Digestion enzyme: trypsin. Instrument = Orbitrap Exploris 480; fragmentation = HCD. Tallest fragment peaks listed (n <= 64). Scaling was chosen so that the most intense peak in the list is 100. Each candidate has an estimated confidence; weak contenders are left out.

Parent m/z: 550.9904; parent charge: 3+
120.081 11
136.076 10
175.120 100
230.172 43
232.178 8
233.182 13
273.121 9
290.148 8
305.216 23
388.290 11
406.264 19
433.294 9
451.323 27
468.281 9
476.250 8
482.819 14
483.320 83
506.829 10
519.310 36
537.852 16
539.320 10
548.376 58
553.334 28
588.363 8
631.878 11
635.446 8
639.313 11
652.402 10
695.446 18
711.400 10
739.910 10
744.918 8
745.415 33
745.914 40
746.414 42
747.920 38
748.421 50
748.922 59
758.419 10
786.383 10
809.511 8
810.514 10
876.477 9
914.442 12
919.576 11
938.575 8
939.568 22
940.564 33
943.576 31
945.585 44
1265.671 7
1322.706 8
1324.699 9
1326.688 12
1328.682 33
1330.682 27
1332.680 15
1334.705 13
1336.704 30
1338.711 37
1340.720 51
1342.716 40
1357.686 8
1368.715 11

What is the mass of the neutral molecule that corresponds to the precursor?
Applying (m/z − 1.00728) × 3 yields 1649.949 Da.

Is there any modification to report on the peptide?
Yes, it has a TMTpro tag on the N-terminus and a TMTpro tag on K1.

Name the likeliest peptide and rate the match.
[TMTpro]-K[TMTpro]QFYSVDR - 99%

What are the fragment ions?
immonium F at 120.081, immonium Y at 136.076, y1+ at 175.120, y2-NH3+ at 273.121, y2+ at 290.148, whole tag at 305.216, b2++ at 433.294, y4+ at 476.250, b3++ at 506.829, b4++ at 588.363, b5++ at 631.878, y5+ at 639.313, y6+ at 786.383, y7+ at 914.442

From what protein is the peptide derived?
1-phosphatidylinositol 4,5-bisphosphate phosphodiesterase gamma-1 (Plcg1, Q62077), residues 159 to 166.

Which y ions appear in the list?
y1, y2, y4, y5, y6 and y7.

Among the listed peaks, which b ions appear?
b2, b3, b4 and b5.

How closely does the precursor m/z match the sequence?
The m/z calculates to 550.9868, so the error is +6.5 ppm.